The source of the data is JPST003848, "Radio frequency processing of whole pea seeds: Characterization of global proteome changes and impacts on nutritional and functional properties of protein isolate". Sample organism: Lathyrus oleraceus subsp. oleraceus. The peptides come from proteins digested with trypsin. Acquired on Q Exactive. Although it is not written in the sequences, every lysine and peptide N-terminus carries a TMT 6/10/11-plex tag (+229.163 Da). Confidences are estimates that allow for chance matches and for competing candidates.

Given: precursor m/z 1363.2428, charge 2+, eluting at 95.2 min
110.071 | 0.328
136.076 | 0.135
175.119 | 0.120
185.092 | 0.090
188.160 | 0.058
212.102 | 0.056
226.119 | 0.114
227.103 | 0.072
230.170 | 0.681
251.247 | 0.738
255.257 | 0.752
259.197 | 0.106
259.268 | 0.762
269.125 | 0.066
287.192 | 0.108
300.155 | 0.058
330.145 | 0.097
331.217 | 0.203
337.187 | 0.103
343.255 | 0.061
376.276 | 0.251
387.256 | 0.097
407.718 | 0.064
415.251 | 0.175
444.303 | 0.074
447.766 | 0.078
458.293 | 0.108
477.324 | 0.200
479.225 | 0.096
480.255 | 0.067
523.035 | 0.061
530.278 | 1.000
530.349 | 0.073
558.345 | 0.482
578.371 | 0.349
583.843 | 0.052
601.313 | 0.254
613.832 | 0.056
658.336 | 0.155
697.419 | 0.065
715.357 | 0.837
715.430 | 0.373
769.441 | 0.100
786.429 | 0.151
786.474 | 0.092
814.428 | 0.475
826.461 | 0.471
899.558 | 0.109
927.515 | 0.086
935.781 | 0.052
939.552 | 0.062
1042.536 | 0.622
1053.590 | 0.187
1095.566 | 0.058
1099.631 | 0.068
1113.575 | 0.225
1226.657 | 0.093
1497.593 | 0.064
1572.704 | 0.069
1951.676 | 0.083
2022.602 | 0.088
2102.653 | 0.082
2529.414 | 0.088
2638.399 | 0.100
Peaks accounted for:
376.276 → y1
477.324 → y2
578.371 → y3
715.430 → y4
786.474 → y5
899.558 → y6
1099.631 → y8
287.192 → b1
415.251 → b2
530.278 → b3
601.313 → b4
658.336 → b5
715.357 → b6
814.428 → b7
927.515 → b8
1042.536 → b9
1113.575 → b10
1226.657 → b11
697.419 → y4-H2O
769.441 → y5-NH3
1095.566 → b10-H2O
259.197 → a1
387.256 → a2
786.429 → a7
300.155 → internal-LDA
110.071 → immonium H
230.170 → cleaved tag
Top hit: GQDAGGVLDAIGETIAEIAHTTK (secure)
Modified residues: only the fixed ones
Cleavages seen: 18 of 22
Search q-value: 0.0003
Observed mass: 2724.471 Da
Residues the ladder does not order: G12-I15, A16-E17